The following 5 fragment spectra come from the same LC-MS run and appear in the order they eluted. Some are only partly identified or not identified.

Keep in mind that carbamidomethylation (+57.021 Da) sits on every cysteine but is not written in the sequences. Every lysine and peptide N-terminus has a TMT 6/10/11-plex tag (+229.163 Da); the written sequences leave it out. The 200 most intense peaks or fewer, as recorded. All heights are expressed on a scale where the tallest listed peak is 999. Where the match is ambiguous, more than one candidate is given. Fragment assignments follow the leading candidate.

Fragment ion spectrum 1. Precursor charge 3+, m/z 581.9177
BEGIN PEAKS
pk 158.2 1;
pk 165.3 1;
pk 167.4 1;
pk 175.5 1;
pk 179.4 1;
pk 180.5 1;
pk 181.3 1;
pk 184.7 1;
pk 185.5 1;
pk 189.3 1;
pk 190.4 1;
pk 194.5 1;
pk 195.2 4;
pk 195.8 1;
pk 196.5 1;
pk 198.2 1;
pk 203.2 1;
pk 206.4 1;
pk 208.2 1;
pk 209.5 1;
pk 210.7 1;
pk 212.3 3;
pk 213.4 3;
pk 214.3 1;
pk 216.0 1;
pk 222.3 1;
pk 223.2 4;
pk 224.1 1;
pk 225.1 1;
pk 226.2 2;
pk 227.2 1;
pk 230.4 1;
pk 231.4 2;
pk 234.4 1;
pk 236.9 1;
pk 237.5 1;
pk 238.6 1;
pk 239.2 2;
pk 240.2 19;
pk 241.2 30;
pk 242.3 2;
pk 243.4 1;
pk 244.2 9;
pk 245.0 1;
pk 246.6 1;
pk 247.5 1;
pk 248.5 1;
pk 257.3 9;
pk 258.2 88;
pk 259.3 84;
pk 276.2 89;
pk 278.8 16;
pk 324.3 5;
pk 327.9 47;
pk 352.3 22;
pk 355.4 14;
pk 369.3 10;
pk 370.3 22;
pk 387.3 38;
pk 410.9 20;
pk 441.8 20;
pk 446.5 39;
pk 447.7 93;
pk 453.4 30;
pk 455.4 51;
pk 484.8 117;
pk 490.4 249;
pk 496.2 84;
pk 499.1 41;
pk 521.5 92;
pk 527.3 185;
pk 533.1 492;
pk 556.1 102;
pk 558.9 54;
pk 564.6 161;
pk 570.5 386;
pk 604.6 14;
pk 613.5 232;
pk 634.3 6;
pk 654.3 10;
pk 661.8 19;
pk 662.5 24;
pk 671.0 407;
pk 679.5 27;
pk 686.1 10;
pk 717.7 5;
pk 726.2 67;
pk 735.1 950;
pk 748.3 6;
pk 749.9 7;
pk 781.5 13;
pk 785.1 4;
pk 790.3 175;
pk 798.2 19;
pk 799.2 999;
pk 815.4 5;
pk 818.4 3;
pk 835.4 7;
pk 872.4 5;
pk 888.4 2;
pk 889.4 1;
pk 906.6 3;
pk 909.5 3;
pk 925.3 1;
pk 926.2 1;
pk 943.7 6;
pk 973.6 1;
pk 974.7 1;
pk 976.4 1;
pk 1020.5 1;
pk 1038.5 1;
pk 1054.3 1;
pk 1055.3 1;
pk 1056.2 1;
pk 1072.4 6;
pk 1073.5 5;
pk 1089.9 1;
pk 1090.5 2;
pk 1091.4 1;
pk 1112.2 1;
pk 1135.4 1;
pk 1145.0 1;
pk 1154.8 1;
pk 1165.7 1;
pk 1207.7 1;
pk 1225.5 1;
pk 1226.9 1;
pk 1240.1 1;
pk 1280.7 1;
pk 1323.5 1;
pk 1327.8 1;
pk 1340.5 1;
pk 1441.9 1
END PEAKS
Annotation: 276.2 y2; 499.1 b7²⁺; 556.1 b8²⁺; 613.5 b9²⁺; 671.0 b10²⁺; 735.1 b11²⁺; 799.2 b12²⁺; 258.2 y2-H2O; 387.3 y3-NH3; 446.5 b6-H2O²⁺; 564.6 b9-H3PO4²⁺; 790.3 b12-NH3²⁺ or b12-H2O²⁺
Best match: SRT(+79.97)PSASNDDQQE
Est. probability: 0.55
Competing matches: S(+79.97)RTPSASNDDQQE [0.40]
Positional isomers that this scan does not fully resolve.
Protein: Small glutamine-rich tetratricopeptide repeat-containing protein alpha (SGTA, O43765) | Organism: Homo sapiens | Precursor neutral mass: 1742.731 Da

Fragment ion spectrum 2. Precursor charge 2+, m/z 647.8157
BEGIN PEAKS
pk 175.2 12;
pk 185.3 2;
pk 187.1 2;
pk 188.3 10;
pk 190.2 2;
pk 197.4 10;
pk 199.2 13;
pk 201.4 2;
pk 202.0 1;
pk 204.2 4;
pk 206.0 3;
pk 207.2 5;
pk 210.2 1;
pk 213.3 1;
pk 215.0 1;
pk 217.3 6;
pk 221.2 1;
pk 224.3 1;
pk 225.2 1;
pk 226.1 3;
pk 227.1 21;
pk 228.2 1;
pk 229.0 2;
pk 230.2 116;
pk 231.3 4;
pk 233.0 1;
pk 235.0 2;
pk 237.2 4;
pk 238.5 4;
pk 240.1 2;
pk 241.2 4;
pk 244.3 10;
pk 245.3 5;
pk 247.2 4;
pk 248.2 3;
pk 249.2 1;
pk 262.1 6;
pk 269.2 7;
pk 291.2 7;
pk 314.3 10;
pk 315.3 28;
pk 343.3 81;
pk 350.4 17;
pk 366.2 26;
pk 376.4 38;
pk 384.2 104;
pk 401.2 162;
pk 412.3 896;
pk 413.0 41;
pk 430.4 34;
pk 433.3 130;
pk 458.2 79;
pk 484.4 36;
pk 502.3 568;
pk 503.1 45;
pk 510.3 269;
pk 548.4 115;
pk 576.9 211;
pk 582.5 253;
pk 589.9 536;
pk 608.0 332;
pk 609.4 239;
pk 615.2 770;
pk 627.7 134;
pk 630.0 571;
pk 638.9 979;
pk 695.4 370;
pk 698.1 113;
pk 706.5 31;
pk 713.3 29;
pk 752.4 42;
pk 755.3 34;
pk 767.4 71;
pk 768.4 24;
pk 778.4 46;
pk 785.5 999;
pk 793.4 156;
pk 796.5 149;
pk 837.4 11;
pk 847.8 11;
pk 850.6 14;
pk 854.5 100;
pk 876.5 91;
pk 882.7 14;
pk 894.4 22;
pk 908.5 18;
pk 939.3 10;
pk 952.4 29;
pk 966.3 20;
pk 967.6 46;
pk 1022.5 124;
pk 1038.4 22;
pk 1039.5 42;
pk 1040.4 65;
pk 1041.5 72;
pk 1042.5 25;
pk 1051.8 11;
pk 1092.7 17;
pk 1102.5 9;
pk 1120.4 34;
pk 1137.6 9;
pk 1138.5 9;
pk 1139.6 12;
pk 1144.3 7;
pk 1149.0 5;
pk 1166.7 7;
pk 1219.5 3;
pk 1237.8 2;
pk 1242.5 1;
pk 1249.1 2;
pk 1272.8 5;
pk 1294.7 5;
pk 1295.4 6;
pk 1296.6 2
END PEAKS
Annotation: 401.2 y3; 502.3 y4; 785.5 y7; 952.4 y8; 343.3 b1; 510.3 b2; 793.4 b5; 894.4 b6; 484.4 y4-H2O; 767.4 y7-H2O; 854.5 y8-H3PO4; 412.3 b2-H3PO4; 695.4 b5-H3PO4; 796.5 b6-H3PO4; 876.5 b6-H2O; 1022.5 b8-H3PO4; 315.3 a1; 384.2 y3-NH3 or y7-H2O²⁺; 638.9 p-H2O²⁺; 503.1 y4 iso1
Best match: LS(+79.97)PGETPER
Est. probability: 0.99
Elemental formula: C49[13C]4H89N13[15N]O21P | Mass error: -0.0 ppm | Matched intensity: 53% | Protein: Phostensin (PPP1R18, Q6NYC8) | Organism: Homo sapiens | Precursor neutral mass: 1293.617 Da

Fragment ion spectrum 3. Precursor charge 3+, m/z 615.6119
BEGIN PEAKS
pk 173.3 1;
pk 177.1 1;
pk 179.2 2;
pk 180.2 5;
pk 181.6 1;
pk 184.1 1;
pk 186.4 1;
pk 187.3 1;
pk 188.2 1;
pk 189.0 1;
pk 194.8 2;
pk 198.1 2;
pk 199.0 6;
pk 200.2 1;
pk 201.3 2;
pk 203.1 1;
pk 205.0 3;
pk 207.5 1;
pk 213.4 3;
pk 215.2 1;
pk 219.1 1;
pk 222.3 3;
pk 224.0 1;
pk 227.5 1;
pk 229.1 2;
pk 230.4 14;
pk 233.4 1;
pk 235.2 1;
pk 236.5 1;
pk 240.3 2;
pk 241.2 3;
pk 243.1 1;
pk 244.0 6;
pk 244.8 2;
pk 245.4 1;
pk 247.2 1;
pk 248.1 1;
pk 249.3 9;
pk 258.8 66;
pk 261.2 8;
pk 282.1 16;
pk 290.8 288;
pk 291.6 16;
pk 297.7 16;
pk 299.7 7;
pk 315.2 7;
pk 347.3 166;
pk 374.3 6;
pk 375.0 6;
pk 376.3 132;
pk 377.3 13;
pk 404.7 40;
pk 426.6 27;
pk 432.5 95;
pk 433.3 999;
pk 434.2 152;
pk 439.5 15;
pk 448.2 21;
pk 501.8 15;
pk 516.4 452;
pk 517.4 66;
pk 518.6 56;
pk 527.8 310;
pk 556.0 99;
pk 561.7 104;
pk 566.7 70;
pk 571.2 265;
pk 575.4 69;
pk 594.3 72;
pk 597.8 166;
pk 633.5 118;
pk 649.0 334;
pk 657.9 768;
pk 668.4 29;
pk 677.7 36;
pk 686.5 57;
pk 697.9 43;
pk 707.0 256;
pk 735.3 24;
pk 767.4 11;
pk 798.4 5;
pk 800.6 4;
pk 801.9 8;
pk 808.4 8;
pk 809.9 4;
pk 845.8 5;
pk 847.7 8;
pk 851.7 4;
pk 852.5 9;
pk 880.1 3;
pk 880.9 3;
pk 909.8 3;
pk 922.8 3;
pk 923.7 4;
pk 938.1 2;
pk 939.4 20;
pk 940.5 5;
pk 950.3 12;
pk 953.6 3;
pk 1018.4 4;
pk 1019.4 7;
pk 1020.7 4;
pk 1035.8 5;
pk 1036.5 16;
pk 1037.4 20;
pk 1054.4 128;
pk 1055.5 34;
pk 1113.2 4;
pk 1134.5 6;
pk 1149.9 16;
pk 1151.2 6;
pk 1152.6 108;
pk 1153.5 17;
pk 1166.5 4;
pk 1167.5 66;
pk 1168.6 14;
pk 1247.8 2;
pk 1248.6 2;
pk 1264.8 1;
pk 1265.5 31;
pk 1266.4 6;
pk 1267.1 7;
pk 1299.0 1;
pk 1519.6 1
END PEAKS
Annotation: 376.3 y1; 433.3 y2; 290.8 y3²⁺; 347.3 y4²⁺; 404.7 y5²⁺; 448.2 y6²⁺; 668.4 b4; 1152.6 b8; 1265.5 b9; 633.5 b9²⁺; 707.0 b10²⁺; 735.3 b11²⁺; 426.6 b6-H3PO4²⁺; 939.4 b7-H3PO4; 1054.4 b8-H3PO4; 527.8 b8-H3PO4²⁺; 1167.5 b9-H3PO4; 657.9 b10-H3PO4²⁺; 697.9 b10-H2O²⁺; 686.5 b11-H3PO4²⁺; 377.3 y1 iso1; 434.2 y2 iso1; 940.5 b7-H3PO4 iso1; 1055.5 b8-H3PO4 iso1; 1153.5 b8 iso1; 1168.6 b9-H3PO4 iso1; 1266.4 b9 iso1
Best match: SGYMS(+79.97)DSDLM(+15.99)GK
Est. probability: 0.95
Elemental formula: C68[13C]8H124N15[15N]2O29PS2 | Mass error: -0.0 ppm | Matched intensity: 62% | Protein: Neuron navigator 1 (NAV1, Q8NEY1) | Organism: Homo sapiens | Precursor neutral mass: 1843.814 Da

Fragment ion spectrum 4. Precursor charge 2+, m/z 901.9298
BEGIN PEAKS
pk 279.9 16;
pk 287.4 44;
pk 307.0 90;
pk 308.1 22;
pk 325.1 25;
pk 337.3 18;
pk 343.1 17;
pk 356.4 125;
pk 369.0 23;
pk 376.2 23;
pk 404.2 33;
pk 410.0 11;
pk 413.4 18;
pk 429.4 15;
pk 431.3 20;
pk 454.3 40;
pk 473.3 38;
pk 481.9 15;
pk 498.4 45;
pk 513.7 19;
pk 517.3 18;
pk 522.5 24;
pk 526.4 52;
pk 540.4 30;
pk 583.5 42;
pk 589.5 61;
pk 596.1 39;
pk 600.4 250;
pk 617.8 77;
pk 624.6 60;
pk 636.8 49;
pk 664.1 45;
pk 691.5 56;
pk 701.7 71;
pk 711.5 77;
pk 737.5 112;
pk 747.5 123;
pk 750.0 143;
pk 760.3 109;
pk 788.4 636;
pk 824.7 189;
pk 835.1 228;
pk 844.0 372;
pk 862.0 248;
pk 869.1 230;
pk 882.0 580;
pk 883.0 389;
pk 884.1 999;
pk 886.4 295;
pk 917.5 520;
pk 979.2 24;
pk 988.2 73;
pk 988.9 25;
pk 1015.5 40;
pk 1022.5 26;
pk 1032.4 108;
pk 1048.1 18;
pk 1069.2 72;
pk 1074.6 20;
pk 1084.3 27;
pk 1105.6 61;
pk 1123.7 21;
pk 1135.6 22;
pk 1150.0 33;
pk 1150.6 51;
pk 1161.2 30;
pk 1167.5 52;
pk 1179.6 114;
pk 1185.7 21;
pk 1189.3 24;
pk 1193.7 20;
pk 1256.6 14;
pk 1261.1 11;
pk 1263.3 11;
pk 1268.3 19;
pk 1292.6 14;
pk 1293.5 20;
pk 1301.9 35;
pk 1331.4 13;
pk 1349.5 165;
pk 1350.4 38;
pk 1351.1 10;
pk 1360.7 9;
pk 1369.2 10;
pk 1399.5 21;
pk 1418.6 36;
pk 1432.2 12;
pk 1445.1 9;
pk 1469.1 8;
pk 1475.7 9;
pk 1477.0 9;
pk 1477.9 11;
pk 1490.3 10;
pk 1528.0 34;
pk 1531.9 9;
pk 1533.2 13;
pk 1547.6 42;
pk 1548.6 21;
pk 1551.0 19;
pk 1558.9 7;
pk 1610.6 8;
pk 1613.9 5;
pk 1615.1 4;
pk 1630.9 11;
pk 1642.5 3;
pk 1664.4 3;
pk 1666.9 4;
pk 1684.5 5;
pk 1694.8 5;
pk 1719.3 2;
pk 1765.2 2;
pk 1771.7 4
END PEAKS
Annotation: 404.2 y3; 600.4 y5; 917.5 y8; 1032.4 y9; 1179.6 y10; 1349.5 y12; 454.3 b2; 886.4 b6; 1399.5 b11; 1418.6 y13-H3PO4; 750.0 y13-H2O²⁺; 356.4 b2-H3PO4; 526.4 b4-H3PO4; 1105.6 b9-H3PO4; 788.4 y7 or b6-H3PO4; 1350.4 y12 iso1
Best match: GS(+79.97)GIFDESTPVQTR
Est. probability: 0.99
Elemental formula: C71[13C]4H121N19[15N]O29P | Mass error: -0.0 ppm | Matched intensity: 32% | Protein: Jupiter microtubule associated homolog 2 (JPT2, Q9H910) | Organism: Homo sapiens | Precursor neutral mass: 1801.845 Da

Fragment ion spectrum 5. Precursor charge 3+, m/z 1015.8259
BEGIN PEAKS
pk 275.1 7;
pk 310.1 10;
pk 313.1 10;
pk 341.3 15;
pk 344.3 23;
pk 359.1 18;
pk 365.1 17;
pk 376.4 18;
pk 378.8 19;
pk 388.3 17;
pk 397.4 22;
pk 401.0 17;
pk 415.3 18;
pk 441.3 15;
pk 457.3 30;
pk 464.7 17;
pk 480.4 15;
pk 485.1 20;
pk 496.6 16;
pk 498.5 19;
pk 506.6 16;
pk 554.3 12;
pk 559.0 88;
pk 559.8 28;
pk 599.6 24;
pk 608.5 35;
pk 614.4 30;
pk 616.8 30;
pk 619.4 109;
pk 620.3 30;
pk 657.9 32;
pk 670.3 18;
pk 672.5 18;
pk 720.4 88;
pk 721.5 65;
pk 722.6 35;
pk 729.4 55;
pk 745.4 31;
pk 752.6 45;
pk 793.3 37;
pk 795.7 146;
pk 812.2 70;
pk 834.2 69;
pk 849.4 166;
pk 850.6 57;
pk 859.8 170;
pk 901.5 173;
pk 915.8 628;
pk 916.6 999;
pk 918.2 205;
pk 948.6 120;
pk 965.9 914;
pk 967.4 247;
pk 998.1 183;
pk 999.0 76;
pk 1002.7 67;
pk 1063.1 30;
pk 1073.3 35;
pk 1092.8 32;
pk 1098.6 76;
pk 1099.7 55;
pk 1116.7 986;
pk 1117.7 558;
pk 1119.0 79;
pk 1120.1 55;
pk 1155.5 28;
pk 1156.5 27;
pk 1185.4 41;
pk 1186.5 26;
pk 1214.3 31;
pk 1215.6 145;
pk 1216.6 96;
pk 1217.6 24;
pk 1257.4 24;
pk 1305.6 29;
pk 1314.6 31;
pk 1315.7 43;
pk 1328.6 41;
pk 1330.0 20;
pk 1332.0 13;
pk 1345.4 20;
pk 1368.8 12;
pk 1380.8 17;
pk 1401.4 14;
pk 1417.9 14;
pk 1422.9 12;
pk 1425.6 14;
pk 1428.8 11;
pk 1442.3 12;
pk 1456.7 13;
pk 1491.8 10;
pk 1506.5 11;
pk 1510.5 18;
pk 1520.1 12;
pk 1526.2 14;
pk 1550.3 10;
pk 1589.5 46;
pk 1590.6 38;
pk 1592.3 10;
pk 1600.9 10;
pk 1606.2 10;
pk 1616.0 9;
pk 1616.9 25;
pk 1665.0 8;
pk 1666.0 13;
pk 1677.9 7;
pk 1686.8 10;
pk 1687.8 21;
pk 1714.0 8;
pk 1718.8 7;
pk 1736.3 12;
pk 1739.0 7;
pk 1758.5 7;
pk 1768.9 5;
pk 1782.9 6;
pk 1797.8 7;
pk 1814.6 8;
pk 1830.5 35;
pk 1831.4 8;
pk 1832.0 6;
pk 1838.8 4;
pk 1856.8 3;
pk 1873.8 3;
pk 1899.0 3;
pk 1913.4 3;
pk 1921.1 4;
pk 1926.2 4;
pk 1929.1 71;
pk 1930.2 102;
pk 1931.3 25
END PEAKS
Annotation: 619.4 y5; 720.4 y6; 849.4 y7; 948.6 y8; 1116.7 y10; 559.0 y10²⁺; 1215.6 y11; 608.5 y11²⁺; 812.2 b5; 1185.4 b8; 1314.6 b9; 859.8 b12²⁺; 915.8 b13²⁺; 965.9 b14²⁺; 1098.6 y10-H2O; 457.3 b3-H3PO4; 1929.1 b15-H3PO4; 620.3 y5 iso1; 850.6 y7 iso1; 1186.5 b8 iso1; 1930.2 b15-H3PO4 iso1
Best match: ASS(+79.97)PCPEFEQFQIVPAVETPYLAR
Est. probability: 0.95
Elemental formula: C132[13C]4H207N31[15N]O43PS | Mass error: +0.0 ppm | Matched intensity: 46% | Protein: Kinesin-like protein KIF1B (KIF1B, O60333) | Organism: Homo sapiens | Precursor neutral mass: 3044.456 Da

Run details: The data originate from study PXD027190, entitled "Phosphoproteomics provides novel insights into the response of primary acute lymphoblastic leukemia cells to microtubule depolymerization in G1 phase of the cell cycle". In terms of species, the sample is from Homo sapiens. Experimental condition: strain: ALL-5 primary acute lymphoblastic leukemia cells; material: cells (G1 phase, elutriated); health: acute lymphoblastic leukemia; medium: Iscove's Modified Dulbecco's Medium with supplements; extract: phosphopeptide enriched (TiO2 and Fe-NTA). The protein sample was treated with trypsin for digestion. The spectra were recorded on Orbitrap Fusion Lumos. MS2 resolution: low (0.5 m/z tolerance).